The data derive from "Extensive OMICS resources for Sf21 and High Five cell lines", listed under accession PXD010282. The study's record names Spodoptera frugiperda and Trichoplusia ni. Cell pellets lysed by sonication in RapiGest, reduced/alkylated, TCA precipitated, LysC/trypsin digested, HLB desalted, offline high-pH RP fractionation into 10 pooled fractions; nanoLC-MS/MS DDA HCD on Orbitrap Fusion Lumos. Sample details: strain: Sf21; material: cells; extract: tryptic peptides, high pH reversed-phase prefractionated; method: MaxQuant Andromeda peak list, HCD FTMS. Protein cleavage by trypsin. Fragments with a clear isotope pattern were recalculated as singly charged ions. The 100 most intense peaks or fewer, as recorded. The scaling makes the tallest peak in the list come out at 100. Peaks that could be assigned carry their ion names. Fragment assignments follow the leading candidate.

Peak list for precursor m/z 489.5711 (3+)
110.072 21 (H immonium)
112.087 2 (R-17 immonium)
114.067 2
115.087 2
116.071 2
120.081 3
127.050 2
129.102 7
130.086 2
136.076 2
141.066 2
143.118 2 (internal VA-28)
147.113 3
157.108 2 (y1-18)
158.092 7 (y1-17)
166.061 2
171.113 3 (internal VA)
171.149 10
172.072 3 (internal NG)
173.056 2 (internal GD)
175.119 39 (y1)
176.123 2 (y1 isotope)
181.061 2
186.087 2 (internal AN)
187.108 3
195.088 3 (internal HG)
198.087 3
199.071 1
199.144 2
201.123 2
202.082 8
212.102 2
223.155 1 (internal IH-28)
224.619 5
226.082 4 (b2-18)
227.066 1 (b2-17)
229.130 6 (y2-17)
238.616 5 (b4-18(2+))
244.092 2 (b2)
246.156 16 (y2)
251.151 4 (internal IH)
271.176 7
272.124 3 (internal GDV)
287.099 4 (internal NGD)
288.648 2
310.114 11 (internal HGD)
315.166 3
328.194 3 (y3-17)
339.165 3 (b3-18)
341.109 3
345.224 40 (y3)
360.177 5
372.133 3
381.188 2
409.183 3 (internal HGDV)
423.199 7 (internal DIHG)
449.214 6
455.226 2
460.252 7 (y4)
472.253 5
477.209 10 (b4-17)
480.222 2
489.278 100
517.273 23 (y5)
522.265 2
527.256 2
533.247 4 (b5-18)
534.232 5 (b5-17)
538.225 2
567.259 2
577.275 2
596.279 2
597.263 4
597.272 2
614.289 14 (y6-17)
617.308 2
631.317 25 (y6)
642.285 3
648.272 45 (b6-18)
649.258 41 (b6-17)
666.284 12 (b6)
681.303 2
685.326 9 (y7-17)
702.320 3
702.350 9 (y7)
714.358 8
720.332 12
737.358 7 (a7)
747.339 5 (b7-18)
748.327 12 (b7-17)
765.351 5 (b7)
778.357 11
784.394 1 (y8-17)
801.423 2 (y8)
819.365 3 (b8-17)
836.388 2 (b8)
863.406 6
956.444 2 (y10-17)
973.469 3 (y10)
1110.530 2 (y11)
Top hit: QDIHGDVANGDVAR
Assignment confidence: 99%
Close rivals: none in contention
Chemical formula: C59H95N21O23
Calculated monoisotopic mass: 1465.6910 Da
Bond coverage: 11 of 13
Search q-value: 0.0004
Order not shown by the fragments: Q1-D2, G5-D6